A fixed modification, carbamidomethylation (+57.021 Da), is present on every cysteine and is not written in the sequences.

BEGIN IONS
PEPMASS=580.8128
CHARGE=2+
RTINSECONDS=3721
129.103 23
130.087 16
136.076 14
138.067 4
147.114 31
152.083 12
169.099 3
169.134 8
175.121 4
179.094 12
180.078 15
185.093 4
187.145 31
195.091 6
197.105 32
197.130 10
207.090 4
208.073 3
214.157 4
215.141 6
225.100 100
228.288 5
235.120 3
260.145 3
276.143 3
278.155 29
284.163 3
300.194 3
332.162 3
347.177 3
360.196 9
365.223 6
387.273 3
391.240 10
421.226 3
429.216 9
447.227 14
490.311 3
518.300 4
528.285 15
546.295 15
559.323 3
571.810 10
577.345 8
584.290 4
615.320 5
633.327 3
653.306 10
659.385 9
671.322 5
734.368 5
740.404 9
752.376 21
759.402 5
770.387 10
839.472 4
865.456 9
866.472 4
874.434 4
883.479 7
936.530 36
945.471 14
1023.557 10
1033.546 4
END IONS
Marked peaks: 225.100: b2, 936.530: y8, 197.105: a2, 147.114: y1, 278.155: y2, 129.103: y1-H2O, 752.376: b7-H2O, 130.087: y1-NH3, 546.295: internal-PVYSV, 136.076: imm. Y, 447.227: internal-SPVY, 391.240: y3, 770.387: b7, 653.306: b6-H2O, 197.130: internal-PV, 1023.557: y9, 571.810: precursor-H2O^2+, 865.456: b8-H2O, 659.385: internal-PVYSVI, 740.404: y6, 360.196: internal-PVY, 577.345: y5, 169.134: internal-PV-CO, 883.479: b8, 671.322: b6, 839.472: y7, 185.093: internal-SP, 207.090: b2-H2O, 584.290: b5, 421.226: b4, 284.163: internal-SPV, 559.323: y5-H2O, 300.194: internal-SVI, 260.145: y2-H2O, 490.311: y4
Putative peptide: HSPVYSVIMK 0.99
Calculated monoisotopic mass: 1159.6060 Da; Error: +4.4 ppm; Share of listed intensity explained: 71%; Bond coverage: 9 of 9; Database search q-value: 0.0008; Protein: Egg-specific protein (693022, Q17219); Organism: Bombyx mori; Stretches of unproven order: none

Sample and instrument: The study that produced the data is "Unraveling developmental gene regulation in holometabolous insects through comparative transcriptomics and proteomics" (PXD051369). Biological source: Bombyx mori. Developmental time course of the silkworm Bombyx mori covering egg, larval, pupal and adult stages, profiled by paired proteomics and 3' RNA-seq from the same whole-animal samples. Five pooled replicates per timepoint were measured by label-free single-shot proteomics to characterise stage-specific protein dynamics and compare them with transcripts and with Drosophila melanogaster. Sample details: material: whole animal; time: egg, freshly laid (white); stage: egg. Cleaved with trypsin. The measurements used Orbitrap Exploris 480 as the mass spectrometer and HCD for fragmentation.